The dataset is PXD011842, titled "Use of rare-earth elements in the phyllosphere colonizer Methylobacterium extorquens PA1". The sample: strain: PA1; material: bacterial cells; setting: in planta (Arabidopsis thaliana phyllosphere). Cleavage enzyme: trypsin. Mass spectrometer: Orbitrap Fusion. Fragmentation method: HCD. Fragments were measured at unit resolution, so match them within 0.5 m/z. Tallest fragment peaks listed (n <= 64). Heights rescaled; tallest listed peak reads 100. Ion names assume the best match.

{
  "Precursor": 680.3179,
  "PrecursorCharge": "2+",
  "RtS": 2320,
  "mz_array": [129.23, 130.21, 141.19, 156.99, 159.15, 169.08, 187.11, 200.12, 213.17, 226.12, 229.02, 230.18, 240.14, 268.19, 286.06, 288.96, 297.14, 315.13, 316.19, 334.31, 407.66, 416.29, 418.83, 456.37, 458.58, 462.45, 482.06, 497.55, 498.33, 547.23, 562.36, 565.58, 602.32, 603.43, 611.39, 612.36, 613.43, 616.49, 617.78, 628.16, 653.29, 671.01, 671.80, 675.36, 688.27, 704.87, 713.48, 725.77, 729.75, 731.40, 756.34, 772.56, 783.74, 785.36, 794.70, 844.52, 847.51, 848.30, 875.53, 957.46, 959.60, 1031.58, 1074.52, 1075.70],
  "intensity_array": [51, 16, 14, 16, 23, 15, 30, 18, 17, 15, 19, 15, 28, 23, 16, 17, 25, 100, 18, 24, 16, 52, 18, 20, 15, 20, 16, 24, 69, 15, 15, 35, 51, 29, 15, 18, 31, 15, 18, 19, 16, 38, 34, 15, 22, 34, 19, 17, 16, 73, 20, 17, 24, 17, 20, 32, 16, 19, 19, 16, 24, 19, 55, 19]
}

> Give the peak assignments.
y1-18 = 129.23; a2 = 159.15; b2-18 = 169.08; b2 = 187.11; y2-18 = 200.12; b3-18 = 268.19; b3 = 286.06; y3-18 = 297.14; y3 = 315.13; y4 = 416.29; y6 = 602.32; b6-18 = 611.39; parent-18^2 = 671.01; y7 = 731.40; y8 = 844.52; y9 = 959.60; y10 = 1074.52; y10+i = 1075.70

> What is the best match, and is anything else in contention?
EGVDDIEGETPAK (near certain, 99%)

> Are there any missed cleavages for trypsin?
No missed sites.

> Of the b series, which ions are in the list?
b2 and b3.